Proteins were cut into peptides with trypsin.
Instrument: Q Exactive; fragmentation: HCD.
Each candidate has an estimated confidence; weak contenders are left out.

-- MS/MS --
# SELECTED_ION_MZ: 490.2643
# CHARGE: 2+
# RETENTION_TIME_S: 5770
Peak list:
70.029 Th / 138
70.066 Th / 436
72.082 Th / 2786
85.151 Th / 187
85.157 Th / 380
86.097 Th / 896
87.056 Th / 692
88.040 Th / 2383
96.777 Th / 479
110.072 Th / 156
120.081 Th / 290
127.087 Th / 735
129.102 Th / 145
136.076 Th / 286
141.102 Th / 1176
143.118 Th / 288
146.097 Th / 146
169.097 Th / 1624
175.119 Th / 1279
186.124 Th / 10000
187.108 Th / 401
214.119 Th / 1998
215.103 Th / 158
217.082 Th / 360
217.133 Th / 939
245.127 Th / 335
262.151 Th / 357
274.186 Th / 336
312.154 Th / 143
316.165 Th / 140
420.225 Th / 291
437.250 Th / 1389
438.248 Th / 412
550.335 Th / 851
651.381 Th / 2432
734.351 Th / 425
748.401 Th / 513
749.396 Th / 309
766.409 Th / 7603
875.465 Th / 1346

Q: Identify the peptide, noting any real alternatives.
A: NVDTLYVR (very high)

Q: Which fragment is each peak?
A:
y1	175.119
y2	274.186
y3	437.250
y4	550.335
y5	651.381
y6	766.409
b2	214.119
y3-NH3	420.225
y6-H2O	748.401
a1	87.056
a2	186.124
internal VD-CO	187.108
internal VD	215.103
internal DT	217.082
imm. V	72.082
imm. L/I	86.097
imm. D	88.040
imm. Y	136.076

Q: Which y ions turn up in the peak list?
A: y1, y2, y3, y4, y5 and y6.

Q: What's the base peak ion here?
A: m/z 186.124: a2, the first 2 residues (NV), charge 1+, minus CO.

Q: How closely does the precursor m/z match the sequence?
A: The calculated m/z equals 490.2640; accordingly, the error equals +0.6 ppm.